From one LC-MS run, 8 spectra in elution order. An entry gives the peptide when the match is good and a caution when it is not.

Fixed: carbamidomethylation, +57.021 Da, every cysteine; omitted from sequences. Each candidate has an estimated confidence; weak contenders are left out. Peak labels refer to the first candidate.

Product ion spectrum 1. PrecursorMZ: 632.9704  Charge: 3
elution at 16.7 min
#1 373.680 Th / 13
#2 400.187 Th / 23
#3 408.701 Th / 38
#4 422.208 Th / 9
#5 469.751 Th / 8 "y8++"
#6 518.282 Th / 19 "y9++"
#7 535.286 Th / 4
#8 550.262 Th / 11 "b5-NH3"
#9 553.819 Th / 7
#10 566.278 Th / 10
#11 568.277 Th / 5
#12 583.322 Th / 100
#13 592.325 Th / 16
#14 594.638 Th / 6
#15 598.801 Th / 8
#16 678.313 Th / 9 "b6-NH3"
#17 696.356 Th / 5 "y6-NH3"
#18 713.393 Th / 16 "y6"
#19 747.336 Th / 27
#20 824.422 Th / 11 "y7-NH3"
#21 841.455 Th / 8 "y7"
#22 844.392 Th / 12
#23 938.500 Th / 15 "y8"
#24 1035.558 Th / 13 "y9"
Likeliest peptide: QSLTHQS(+79.97)PPQQNVQPK (very likely)
From protein: Bromodomain-containing protein 4 (BRD4, O60885)

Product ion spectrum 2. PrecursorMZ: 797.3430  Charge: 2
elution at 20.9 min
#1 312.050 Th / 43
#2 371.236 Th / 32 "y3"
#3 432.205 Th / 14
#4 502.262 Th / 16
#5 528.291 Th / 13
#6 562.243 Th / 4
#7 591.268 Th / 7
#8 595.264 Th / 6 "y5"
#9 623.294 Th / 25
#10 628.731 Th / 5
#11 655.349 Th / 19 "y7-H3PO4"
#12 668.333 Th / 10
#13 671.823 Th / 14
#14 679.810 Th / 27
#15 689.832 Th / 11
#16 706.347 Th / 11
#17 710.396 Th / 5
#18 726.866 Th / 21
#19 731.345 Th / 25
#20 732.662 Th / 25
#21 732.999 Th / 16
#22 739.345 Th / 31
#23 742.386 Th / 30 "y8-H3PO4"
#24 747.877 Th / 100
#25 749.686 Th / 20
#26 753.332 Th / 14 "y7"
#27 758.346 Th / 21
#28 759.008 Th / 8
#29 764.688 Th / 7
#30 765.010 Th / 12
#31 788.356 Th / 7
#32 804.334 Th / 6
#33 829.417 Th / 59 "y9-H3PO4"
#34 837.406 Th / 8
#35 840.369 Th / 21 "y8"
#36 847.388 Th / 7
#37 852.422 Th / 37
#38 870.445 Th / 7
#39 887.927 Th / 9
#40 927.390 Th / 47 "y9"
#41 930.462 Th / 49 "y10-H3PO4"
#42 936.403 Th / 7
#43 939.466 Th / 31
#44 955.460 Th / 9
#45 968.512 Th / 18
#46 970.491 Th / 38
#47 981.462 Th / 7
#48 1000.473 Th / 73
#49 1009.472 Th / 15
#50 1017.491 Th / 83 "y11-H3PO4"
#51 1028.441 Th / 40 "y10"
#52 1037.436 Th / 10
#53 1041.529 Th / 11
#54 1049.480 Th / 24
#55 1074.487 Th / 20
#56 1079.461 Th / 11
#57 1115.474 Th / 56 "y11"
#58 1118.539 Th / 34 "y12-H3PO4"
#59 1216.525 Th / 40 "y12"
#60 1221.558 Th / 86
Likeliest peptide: VDYTSTSSTGGS(+79.97)PVR (very likely) / VDYTSTSST(+79.97)GGSPVR (long shot)
From protein: E3 ubiquitin-protein ligase RBBP6 (RBBP6, Q7Z6E9)

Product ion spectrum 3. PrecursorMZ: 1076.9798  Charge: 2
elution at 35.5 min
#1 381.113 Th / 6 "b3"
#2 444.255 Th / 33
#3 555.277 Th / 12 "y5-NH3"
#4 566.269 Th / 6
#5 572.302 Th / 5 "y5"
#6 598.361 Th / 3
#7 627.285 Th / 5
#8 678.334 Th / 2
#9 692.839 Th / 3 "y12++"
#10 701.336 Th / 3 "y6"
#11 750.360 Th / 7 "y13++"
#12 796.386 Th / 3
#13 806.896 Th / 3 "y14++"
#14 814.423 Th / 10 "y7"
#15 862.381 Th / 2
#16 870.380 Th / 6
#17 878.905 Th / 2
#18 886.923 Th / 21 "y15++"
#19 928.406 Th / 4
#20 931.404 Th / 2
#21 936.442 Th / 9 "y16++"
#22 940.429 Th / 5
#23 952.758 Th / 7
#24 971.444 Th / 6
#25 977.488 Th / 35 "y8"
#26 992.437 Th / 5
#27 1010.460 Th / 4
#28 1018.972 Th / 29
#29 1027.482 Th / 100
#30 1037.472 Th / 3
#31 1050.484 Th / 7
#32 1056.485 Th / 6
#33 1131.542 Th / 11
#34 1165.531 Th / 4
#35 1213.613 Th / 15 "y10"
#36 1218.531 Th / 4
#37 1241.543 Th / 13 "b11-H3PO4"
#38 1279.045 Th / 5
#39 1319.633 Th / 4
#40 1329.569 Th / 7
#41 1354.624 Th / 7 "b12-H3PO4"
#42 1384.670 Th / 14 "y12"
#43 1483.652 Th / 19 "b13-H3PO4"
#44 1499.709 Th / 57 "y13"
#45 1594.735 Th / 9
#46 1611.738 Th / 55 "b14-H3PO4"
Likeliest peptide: S(+79.97)NVCIN(+0.98)GNHVYLEQPEAK (very likely)
From protein: Rab11 family-interacting protein 1 (RAB11FIP1, Q6WKZ4)

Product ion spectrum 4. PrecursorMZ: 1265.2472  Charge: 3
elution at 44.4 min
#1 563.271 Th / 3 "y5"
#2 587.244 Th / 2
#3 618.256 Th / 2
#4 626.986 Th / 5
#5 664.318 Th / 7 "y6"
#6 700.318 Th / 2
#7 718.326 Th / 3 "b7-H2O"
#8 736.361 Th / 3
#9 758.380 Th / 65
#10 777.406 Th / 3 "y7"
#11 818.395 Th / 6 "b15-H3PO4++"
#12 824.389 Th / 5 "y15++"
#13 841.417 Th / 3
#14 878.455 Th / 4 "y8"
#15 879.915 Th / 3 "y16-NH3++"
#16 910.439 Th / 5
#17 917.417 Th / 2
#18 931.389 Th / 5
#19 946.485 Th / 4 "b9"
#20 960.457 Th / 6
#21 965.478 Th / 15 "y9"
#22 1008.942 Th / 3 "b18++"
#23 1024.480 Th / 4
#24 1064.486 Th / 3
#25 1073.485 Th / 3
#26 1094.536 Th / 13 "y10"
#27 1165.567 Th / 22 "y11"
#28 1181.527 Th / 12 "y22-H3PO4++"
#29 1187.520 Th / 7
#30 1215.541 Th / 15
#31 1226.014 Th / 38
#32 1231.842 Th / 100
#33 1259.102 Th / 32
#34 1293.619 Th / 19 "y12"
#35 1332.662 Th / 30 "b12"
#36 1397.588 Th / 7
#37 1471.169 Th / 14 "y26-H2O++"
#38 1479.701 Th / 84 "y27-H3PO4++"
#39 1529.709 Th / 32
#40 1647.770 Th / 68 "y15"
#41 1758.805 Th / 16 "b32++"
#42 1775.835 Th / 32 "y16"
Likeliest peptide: LSFASETPLEKEPHS(+79.97)PADQPEQQAESTLTSAETR via the M+2 peak (very likely)
From protein: Zinc finger protein 106 (ZNF106, Q9H2Y7)

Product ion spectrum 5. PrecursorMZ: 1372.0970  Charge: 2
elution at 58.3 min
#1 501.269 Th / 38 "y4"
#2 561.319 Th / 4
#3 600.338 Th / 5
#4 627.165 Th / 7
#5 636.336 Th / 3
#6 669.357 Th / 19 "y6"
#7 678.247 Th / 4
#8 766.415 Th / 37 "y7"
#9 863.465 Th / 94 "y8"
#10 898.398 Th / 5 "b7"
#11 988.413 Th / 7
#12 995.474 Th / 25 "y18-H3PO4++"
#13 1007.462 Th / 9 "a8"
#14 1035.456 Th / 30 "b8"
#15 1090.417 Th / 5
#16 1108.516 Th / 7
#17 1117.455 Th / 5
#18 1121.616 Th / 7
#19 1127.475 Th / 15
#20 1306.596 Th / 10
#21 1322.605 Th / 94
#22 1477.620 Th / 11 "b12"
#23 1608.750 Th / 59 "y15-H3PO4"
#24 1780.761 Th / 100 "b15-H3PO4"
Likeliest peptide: FDIYDPFHPTDEAYS(+79.97)PPPAPEQK via the M+2 peak (very likely)
From protein: Splicing factor, arginine/serine-rich 19 (SCAF1, Q9H7N4)

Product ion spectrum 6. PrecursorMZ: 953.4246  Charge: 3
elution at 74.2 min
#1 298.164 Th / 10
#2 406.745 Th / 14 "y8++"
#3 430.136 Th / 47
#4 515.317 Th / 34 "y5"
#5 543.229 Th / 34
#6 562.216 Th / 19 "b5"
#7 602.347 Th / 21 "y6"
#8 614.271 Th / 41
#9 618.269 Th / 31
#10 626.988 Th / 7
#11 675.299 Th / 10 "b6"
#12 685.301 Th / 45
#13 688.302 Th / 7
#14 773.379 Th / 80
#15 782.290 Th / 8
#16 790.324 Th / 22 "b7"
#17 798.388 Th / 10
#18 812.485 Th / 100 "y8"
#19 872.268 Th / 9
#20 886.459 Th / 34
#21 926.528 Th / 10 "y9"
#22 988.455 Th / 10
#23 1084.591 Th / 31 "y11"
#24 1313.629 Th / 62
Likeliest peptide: GDPYELDPFDS(+79.97)SEELSANPLSPLSAK (toss-up) / GDPYELDPFDSS(+79.97)EELSANPLSPLSAK (toss-up) / GDPYELDPFDSSEELS(+79.97)ANPLSPLSAK (long shot)
From protein: PHD and RING finger domain-containing protein 1 (PHRF1, Q9P1Y6)

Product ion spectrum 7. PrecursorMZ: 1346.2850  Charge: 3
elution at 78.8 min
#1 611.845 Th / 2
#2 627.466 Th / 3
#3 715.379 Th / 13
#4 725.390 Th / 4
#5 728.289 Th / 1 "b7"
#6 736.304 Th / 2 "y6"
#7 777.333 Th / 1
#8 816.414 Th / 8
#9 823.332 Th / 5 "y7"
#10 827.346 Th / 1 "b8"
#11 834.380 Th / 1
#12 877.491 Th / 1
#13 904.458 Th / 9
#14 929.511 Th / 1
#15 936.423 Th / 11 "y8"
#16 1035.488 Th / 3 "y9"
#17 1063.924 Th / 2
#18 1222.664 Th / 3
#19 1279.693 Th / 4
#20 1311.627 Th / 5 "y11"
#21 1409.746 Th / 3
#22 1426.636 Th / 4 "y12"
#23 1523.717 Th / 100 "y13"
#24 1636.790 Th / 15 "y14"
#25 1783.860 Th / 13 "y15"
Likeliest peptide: DDPNTNAVATEETRSES(+79.97)ELLFLPDYLVLSNCETGR via the M+1 peak (long shot) / DDPNTNAVATEETRS(+79.97)ESELLFLPDYLVLSNCETGR via the M+1 peak (long shot) / DDPNTNAVAT(+79.97)EETRSESELLFLPDYLVLSNCETGR via the M+1 peak (long shot) / DDPNTNAVATEET(+79.97)RSESELLFLPDYLVLSNCETGR via the M+1 peak (long shot)
From protein: GRB2-associated-binding protein 3 (GAB3, Q8WWW8)

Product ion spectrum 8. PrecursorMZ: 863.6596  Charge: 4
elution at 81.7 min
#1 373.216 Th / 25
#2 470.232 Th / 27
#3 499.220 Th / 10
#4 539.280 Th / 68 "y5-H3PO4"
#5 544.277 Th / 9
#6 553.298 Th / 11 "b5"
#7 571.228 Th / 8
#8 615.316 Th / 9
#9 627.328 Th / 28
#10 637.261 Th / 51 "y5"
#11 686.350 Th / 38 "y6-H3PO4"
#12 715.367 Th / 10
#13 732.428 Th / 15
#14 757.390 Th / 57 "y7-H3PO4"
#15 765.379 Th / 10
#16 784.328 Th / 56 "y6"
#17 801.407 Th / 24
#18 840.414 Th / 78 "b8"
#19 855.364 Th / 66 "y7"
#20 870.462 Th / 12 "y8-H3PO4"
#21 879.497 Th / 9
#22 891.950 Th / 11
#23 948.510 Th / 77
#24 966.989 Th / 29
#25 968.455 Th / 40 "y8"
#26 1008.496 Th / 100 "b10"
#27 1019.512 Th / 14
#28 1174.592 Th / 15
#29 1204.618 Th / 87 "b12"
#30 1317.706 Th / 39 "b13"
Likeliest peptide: ILDPNTGEPAPVLSS(+79.97)PPPADVSTFLAFPS(+79.97)PEK via the M+1 peak (toss-up) / ILDPNTGEPAPVLSSPPPADVS(+79.97)TFLAFPS(+79.97)PEK via the M+1 peak (long shot) / ILDPNTGEPAPVLS(+79.97)SPPPADVSTFLAFPS(+79.97)PEK via the M+1 peak (long shot)
From protein: Ran GTPase-activating protein 1 (RANGAP1, P46060)

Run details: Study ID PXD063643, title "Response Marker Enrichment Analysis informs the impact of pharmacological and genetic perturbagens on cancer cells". Sample from Homo sapiens. Experimental condition: strain: P31/FUJ; material: acute myeloid leukaemia cell line cells; health: acute myeloid leukaemia; treatment: cytarabine; dose: 2 µM; time: 2 h; extract: phosphopeptide enrichment (TiO2). Cleavage enzyme: trypsin. Instrument = Q Exactive.